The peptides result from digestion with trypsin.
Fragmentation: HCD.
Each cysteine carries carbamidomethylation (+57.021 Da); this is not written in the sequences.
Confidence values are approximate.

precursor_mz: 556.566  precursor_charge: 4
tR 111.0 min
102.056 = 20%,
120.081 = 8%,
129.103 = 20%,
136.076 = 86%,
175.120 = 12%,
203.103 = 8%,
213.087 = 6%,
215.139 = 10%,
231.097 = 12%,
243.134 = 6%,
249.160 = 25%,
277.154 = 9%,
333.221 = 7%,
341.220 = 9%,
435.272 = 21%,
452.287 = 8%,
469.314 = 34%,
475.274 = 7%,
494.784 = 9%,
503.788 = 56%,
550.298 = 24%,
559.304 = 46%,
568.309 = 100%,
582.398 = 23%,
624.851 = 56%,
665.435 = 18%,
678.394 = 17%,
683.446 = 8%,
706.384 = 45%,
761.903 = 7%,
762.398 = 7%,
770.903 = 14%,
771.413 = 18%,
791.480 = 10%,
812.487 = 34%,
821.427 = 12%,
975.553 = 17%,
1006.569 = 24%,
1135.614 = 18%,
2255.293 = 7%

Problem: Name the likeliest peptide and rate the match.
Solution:
1. KLNLLTEYIEGGTLKDFLR, 0.99

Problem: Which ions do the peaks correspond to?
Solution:
568.309,y10 2+
136.076,imm. Y
503.788,y9 2+
624.851,y11 2+
559.304,y10-H2O 2+
706.384,y12 2+
469.314,b4
812.487,b7
249.160,internal YI-CO
550.298,y4
1006.569,y9
582.398,b5
435.272,y3
102.056,imm. E
1135.614,y10
665.435,b6-H2O
975.553,b8
678.394,y5
770.903,y13 2+
821.427,y14 2+
231.097,internal TE
175.120,y1
215.139,internal LT
791.480,y6
277.154,internal YI
341.220,internal LNL
494.784,y9-H2O 2+
120.081,imm. F
452.287,b4-NH3
683.446,b6
203.103,internal TE-CO
762.398,y13-NH3 2+
761.903,y13-H2O 2+
475.274,y8 2+
333.221,b6-H2O 2+
243.134,internal IE
213.087,internal TE-H2O

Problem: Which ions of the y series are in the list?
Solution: y1, y3, y4, y5, y6, y8, y9, y10, y11, y12, y13 and y14.